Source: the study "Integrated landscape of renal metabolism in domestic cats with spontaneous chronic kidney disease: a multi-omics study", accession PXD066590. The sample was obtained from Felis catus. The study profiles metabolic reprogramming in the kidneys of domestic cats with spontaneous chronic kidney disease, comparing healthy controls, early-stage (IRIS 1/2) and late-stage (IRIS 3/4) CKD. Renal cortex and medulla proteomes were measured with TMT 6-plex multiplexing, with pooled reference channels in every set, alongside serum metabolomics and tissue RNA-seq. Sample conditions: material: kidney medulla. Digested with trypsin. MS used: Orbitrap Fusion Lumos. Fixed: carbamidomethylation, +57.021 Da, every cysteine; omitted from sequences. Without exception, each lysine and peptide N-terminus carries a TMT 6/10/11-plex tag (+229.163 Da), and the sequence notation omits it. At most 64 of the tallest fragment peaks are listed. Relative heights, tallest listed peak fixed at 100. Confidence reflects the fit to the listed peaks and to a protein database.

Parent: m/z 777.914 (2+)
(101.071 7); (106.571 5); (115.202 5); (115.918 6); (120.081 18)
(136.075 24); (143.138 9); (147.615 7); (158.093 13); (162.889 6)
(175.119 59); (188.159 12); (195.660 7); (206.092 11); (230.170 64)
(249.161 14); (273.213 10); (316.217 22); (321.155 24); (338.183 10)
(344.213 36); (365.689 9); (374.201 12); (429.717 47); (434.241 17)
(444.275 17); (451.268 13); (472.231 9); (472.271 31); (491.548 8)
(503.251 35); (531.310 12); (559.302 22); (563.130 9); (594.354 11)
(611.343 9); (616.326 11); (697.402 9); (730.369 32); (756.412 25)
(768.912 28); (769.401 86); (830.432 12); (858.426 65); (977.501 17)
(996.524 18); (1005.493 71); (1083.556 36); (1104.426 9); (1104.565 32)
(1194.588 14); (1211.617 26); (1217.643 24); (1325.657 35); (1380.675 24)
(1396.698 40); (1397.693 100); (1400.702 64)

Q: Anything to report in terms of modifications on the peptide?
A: No.

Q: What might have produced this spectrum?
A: NQSGNQFVLYR, probability 99%

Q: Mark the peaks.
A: 101.071 (Q immonium), 120.081 (F immonium), 136.075 (Y immonium), 158.093 (y1-NH3), 175.119 (y1), 230.170 (tag ion), 316.217 (a1), 321.155 (y2-NH3), 338.183 (y2), 344.213 (b1), 434.241 (y3-NH3), 444.275 (a2), 451.268 (y3), 472.271 (b2), 531.310 (a3), 559.302 (b3), 616.326 (b4), 697.402 (y5), 730.369 (b5), 768.912 (precursor-H2O++), 769.401 (precursor-NH3++), 830.432 (a6), 858.426 (b6), 977.501 (a7), 996.524 (y8), 1005.493 (b7), 1083.556 (y9), 1104.565 (b8), 1194.588 (y10-NH3), 1211.617 (y10), 1217.643 (b9)

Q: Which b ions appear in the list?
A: b1, b2, b3, b4, b5, b6, b7, b8 and b9.

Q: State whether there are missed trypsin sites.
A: There are none.